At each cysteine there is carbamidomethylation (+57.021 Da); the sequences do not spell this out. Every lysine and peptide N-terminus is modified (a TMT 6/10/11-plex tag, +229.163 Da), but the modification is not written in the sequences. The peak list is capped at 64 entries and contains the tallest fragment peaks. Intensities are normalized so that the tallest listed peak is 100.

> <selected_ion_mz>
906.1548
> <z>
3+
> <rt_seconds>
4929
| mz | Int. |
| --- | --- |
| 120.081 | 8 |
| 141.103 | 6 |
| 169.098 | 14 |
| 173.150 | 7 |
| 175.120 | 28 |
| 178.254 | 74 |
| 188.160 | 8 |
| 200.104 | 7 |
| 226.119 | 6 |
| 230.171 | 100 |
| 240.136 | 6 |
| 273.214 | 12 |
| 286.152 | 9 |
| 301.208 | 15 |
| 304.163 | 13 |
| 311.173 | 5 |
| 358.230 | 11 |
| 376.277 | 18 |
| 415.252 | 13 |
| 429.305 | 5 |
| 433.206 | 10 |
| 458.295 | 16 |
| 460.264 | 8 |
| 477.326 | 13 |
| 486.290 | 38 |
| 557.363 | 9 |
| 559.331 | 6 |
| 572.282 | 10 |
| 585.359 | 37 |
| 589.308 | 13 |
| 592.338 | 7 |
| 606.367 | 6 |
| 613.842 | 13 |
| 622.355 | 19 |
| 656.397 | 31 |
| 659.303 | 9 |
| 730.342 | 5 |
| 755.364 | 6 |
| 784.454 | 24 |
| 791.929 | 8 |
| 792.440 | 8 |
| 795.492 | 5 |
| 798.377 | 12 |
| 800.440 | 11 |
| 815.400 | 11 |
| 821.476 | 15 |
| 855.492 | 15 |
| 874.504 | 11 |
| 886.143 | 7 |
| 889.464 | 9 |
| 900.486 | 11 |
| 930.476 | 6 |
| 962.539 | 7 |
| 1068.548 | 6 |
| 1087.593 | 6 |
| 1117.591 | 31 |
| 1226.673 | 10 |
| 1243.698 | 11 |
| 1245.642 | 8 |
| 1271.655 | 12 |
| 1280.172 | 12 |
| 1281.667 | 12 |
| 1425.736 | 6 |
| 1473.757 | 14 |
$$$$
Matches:
1. AGGAVAQAFDQIDKAPEERER (99%)
Molecular formula: C111[13C]8H192N32[15N]2O38
Calculated monoisotopic mass: 2715.4346 Da
Share of listed intensity explained: 66%
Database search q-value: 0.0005
Protein's organism: Desulfitobacterium hafniense
Precursor neutral mass: 2715.443 Da
Order taken from the database: F9-D10, I12-D13, K14-A15, P16-E17
Peak annotations:
| m/z | ion |
|---|---|
| 230.171 | whole tag |
| 486.290 | b4 |
| 585.359 | b5 |
| 656.397 | b6 |
| 1117.591 | b10 |
| 175.120 | y1 |
| 784.454 | b7 |
| 622.355 | y8^2+ |
| 458.295 | a4 |
| 301.208 | b1 |
| 855.492 | b8 |
| 1473.757 | b13 |
| 169.098 | internal-AP |
| 589.308 | y4 |
| 304.163 | y2 |
| 613.842 | y8-NH3^2+ |
| 415.252 | b3 |
| 798.377 | y6-NH3 |
| 273.214 | a1 |
| 900.486 | precursor-NH3^3+ |
| 1243.698 | y8 |
| 358.230 | b2 |
| 815.400 | y6 |
| 800.440 | y11^2+ |
| 1226.673 | y8-NH3 |
| 572.282 | y4-NH3 |
| 286.152 | y2-H2O |
| 557.363 | a5 |
| 460.264 | y3 |
| 791.929 | y11-NH3^2+ |
| 120.081 | immonium F |
| 1245.642 | b11 |
| 200.104 | internal-AQ |
| 141.103 | internal-AP-CO |
| 429.305 | internal-KA |

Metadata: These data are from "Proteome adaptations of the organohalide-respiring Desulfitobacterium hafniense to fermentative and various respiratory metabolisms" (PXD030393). Sample from Desulfitobacterium hafniense DCB-2. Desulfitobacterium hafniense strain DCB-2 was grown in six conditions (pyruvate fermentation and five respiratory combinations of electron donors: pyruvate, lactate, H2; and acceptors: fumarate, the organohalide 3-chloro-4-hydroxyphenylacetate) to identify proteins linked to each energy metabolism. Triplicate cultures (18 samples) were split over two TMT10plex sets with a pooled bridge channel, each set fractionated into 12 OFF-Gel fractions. Experimental condition: strain: DCB-2; material: cells; extract: OFF-Gel peptide fraction; fraction: 02. Digested with trypsin. How were the spectra acquired? On Orbitrap Fusion Lumos, using HCD.